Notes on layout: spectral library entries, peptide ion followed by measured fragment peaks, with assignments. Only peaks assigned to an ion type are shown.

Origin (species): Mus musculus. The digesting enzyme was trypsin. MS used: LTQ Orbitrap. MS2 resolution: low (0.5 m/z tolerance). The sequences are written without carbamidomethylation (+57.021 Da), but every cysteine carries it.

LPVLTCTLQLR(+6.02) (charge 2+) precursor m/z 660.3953
* 897.39 (100) (y7)
* 1010.65 (75) (y8)
* 651.31 (69) (precursor-H2O 2+)
* 796.51 (65) (y6)
* 603.77 (59) (y10 2+)
* 1109.50 (37) (y9)
* 636.54 (28) (y5)
* 310.19 (26) (b3)
* 422.23 (21) (y3)
* 779.49 (15) (y6-NH3)
* 535.36 (15) (y4)
* 395.27 (13) (a4)
* 1026.49 (9) (b9)
* 1139.55 (8) (b10)
Confidence: 99%

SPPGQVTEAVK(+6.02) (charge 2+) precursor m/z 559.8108
* 934.44 (100) (y9)
* 467.64 (85) (y9 2+)
* 516.22 (27) (y10 2+)
* 550.69 (20) (precursor-H2O 2+)
* 837.37 (17) (y8)
* 935.48 (11) (y9 isotope)
* 966.37 (9) (b10)
* 185.14 (8) (b2)
* 652.38 (6) (y6)
* 282.23 (5) (b3)
* 867.40 (4) (b9)
* 780.43 (4) (y7)
* 839.45 (4) (a9)
* 264.15 (3) (b3-H2O)
* 838.43 (3) (y8 isotope)
* 553.32 (3) (y5)
* 452.23 (3) (y4)
* 967.46 (1) (b10 isotope)
Confidence: 99%

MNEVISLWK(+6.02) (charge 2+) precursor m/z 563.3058
* 553.97 (100) (precursor-H2O 2+)
* 539.32 (59) (y4)
* 652.24 (52) (y5)
* 674.28 (38) (b6)
* 880.36 (35) (y7)
* 540.22 (25) (y4 isotope)
* 751.43 (23) (y6)
* 474.23 (20) (b4)
* 994.53 (18) (y8)
* 787.39 (17) (b7)
* 246.14 (15) (b2)
* 653.35 (14) (y5 isotope)
* 374.97 (13) (b3)
* 881.52 (11) (y7 isotope)
* 587.12 (10) (b5)
* 497.70 (8) (y8 2+)
* 339.28 (8) (y2)
* 452.25 (7) (y3)
* 995.50 (7) (y8 isotope)
* 229.05 (6) (b2-NH3)
Confidence: 99%